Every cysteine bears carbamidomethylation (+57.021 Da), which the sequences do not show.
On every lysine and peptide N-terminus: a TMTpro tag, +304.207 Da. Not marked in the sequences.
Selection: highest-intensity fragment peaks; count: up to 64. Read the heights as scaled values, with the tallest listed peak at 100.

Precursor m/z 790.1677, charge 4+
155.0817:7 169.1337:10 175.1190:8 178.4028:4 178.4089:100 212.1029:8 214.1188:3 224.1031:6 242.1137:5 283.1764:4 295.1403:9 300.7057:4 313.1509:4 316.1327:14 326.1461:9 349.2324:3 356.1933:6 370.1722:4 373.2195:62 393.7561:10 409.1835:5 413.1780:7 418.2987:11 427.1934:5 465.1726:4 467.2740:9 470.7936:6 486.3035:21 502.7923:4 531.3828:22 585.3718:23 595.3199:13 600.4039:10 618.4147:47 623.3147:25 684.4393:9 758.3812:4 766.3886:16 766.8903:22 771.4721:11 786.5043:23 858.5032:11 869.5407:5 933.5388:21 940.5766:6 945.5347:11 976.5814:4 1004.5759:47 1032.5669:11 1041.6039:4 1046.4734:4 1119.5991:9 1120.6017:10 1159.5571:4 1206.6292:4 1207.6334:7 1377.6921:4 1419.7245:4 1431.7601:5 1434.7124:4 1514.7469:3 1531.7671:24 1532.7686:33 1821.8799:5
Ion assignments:
155.0817	internal-PG
175.1190	y1
212.1029	internal-GGP
224.1031	internal-PGS-H2O
242.1137	internal-PGS
313.1509	internal-APGS
316.1327	internal-PAM[Oxidation]
326.1461	internal-PGGN
356.1933	y3-NH3
370.1722	internal-PGSAG
373.2195	y3
413.1780	internal-PGGNS
418.2987	b1
427.1934	internal-PGSAGG
486.3035	y4
531.3828	b2
585.3718	y5
600.4039	b3-H2O
618.4147	b3
684.4393	y6
766.3886	y16 2+
766.8903	y16 2+ iso1
771.4721	y7
786.5043	b5
858.5032	y8
869.5407	b6-CH4SO
933.5388	b6
940.5766	b7-CH4SO
945.5347	y9
976.5814	a7
1004.5759	b7
1032.5669	y10
1119.5991	y11
1120.6017	y11 iso1
1206.6292	y12
1377.6921	y14
1434.7124	y15
1514.7469	y16-NH3
1531.7671	y16
1532.7686	y16 iso1
Putative IDs: {"LISPAM[Oxidation]APGSAGGPVPGGNSSSSSSVVIPTR": 0.99}
Elemental formula: C128[13C]7H226N36[15N]2O46S | Monoisotopic mass: 3156.6410 Da | Error: +0.2 ppm | Matched intensity: 69% | Order not fixed by the main ion series: P4-A5, P8-V15, G18-N19, P29-T30

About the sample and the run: Sample: Homo sapiens. Sample conditions: strain: HCT116; material: cell lysate; extract: soluble fraction after 48-58 °C heat gradient; multiplexed treatments: water control, O-acetyl-ADP-ribose, ADP-ribose, nicotinamide, NAD, AMP (1 mM each). For digestion, trypsin was used. Precursors were fragmented using HCD; instrument: Orbitrap Fusion Lumos.